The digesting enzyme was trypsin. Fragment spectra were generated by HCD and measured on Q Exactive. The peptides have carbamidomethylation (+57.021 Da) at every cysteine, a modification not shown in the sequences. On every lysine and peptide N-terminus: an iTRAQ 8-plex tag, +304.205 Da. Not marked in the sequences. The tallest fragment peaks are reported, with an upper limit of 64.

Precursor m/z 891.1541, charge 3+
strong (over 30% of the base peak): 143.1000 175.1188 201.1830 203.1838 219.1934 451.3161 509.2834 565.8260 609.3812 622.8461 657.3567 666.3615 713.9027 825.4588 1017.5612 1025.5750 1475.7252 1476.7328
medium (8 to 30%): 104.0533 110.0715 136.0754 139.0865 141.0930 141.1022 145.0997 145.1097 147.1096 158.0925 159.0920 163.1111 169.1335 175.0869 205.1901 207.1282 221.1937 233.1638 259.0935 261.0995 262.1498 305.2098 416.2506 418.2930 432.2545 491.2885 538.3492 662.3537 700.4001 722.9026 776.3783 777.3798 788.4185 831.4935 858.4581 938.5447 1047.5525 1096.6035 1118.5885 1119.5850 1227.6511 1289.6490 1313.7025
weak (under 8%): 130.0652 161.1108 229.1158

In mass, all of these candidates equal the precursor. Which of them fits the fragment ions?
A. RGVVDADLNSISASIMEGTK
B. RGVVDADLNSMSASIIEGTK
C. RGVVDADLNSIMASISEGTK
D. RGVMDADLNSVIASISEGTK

Candidate C.

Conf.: firm, 99%
Matched peaks:
- 657.3567: b10-H2O^2
- 509.2834: b7^2
- 666.3615: b10^2
- 622.8461: b9^2
- 451.3161: y1
- 825.4588: y5
- 565.8260: b8^2
- 713.9027: b11-H2O^2
- 1017.5612: b7
- 609.3812: y3
- 1025.5750: y7
- 305.2098: whole tag
- 831.4935: b5
- 662.3537: y10-NH3^2
- 416.2506: b5^2
- 1096.6035: y8
- 104.0533: imm M
- 858.4581: b14-H2O^2
- 788.4185: b12^2
- 722.9026: b11^2
- 1227.6511: y9
- 1313.7025: b10-H2O
- 938.5447: y6
- 229.1158: DL internal